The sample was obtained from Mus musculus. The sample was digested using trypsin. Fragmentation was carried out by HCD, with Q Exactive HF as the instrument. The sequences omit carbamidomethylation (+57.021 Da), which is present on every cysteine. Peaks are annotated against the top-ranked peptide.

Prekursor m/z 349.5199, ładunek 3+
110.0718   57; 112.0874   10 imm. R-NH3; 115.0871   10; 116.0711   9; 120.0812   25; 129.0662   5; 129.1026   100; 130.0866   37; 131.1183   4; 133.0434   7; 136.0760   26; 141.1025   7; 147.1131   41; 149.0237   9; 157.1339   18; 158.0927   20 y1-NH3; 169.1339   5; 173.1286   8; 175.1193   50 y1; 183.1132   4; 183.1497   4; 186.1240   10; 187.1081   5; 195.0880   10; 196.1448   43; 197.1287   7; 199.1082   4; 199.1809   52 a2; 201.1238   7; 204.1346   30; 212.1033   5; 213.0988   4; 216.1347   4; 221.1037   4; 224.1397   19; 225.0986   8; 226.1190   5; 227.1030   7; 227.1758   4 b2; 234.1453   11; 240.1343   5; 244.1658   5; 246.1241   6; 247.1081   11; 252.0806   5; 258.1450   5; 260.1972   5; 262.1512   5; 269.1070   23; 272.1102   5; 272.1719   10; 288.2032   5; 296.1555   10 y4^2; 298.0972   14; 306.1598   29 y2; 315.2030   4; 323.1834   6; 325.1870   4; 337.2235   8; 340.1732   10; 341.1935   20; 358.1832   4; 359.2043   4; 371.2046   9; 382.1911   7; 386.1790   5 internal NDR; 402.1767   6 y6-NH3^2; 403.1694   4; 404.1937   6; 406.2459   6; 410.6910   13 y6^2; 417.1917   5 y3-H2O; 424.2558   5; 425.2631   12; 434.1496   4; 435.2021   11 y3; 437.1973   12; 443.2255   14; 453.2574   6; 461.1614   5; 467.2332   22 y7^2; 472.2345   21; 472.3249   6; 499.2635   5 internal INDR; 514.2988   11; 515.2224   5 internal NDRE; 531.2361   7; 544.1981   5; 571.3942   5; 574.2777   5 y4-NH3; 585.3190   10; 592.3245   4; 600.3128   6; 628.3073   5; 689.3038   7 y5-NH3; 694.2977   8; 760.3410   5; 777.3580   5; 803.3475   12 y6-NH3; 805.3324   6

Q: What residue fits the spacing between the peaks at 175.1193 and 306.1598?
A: That is a gap of 131.0405, so it matches methionine (M) (residue mass 131.0405).

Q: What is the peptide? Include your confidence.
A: IINDREMR, 99%

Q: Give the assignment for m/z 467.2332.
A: Assignment for m/z 467.2332: y7^2, i.e. the last 7 residues (INDREMR), charge 2+.

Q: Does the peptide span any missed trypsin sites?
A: Yes; the enzyme missed 1, after R5.

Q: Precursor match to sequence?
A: We calculate m/z 349.5186, so the error is +3.8 ppm.

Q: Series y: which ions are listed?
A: y1, y2, y3, y4, y6 and y7.